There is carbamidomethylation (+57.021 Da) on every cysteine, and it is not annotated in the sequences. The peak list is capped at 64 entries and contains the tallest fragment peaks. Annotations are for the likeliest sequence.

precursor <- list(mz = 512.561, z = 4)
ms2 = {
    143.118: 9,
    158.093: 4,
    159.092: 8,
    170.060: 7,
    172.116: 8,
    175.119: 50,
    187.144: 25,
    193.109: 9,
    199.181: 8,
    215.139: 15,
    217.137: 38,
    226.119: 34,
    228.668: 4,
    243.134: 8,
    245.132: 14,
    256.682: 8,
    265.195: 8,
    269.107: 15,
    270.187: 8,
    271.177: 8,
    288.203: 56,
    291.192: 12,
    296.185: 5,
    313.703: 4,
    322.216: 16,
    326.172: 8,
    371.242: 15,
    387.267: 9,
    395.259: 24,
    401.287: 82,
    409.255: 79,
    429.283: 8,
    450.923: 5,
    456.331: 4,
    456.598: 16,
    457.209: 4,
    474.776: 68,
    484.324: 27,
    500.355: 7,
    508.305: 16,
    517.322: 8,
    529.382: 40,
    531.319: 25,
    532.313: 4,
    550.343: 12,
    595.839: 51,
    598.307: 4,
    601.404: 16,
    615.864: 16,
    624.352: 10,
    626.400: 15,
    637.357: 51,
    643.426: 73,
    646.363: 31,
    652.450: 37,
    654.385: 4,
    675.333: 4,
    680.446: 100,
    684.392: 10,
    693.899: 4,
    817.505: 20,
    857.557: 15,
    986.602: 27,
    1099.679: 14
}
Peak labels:
175.119  y1 +R
288.203  y2 +I
401.287  y3 +L
529.382  y4 +K
265.195  y4^2+
643.426  y5 +N
322.216  y5^2+
857.557  y7 +TI
429.283  y7^2+
986.602  y8 +E
1099.679  y9 +I
550.343  y9^2+
615.864  y10^2+ +M
684.392  y11^2+ +H
456.598  y11^3+
215.139  b2 +TI
371.242  b3 +R
484.324  b4 +I
291.192  b5^2+ +P
680.446  b6 +V
817.505  b7 +H
409.255  b7^2+
474.776  b8^2+ +M
531.319  b9^2+ +I
595.839  b10^2+ +E
646.363  b11^2+ +T
158.093  y1-NH3
271.177  y2-NH3
256.682  y4-NH3^2+
626.400  y5-NH3
313.703  y5-NH3^2+
637.357  b11-H2O^2+
693.899  b12-H2O^2+
187.144  a2
456.331  a4
652.450  a6
508.305  prec-NH3^4+
217.137  MI-CO internal
243.134  IE internal
245.132  MI internal
269.107  HM internal
Best candidate: TIRIPVHMIETINKLIR (99%)
Monoisotopic mass: 2046.2136 Da
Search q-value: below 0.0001
Neutral mass: 2046.215 Da
Order taken from the database: T1-I2

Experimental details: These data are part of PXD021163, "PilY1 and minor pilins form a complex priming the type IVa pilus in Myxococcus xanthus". Sample origin: Myxococcus xanthus DK 1622. Experimental condition: strain: DK1622 derivative. Proteins were digested with trypsin. MS instrument: Q Exactive.